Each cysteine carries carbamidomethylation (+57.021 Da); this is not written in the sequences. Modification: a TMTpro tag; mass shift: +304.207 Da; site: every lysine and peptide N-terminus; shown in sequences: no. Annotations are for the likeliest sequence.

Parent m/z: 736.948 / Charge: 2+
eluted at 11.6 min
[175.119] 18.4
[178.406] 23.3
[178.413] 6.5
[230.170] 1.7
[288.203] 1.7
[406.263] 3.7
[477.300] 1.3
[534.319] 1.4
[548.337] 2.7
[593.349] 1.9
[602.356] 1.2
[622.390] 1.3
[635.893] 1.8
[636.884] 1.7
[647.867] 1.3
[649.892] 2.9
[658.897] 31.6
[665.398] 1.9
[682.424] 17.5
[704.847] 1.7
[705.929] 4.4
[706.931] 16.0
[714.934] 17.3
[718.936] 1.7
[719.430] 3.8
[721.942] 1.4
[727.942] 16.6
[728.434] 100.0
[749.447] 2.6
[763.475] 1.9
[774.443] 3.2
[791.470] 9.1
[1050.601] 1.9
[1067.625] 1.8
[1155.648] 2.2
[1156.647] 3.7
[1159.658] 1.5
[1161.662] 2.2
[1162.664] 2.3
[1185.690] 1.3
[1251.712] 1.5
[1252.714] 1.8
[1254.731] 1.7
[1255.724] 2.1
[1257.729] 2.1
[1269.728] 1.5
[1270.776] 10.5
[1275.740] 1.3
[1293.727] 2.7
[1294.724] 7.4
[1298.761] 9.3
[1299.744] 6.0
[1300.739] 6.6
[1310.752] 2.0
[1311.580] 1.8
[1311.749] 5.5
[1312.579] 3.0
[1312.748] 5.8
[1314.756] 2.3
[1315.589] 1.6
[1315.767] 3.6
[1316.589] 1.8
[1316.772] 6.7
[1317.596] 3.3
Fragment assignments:
y1 +R	175.119
y2 +L	288.203
y6	682.424
y10	1067.625
y10 2+	534.319
b1 +T	406.263
b2 +A	477.300
b3 +A	548.337
b5 +SR	791.470
b9	1185.690
b9 2+	593.349
b10 2+ +L	649.892
y6-NH3	665.398
y10-NH3	1050.601
b5-NH3	774.443
a5	763.475
precursor-H2O 2+	727.942
precursor-NH3 2+	728.434
Matches:
1. TAASRPPVTLR, probability 99%
Mods: only the fixed ones
Elemental formula: C58[13C]7H114N18[15N]2O18
Calculated mass: 1471.8796 Da
Matched intensity: 46%
Bond coverage: 6 of 10
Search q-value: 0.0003
Peptide ends: one end was not made by the enzyme
Residues whose order the peaks leave open: S4-R5, P6-T9

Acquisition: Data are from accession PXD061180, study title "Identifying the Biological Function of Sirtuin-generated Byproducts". The specimen is from Homo sapiens. Recorded for this sample: strain: HCT116; material: cell lysate; extract: soluble fraction after 48-58 °C heat gradient; multiplexed treatments: water control, O-acetyl-ADP-ribose, ADP-ribose, nicotinamide, NAD, AMP (1 mM each). Proteins were digested with trypsin. MS2 spectra: HCD, acquired on Orbitrap Fusion Lumos.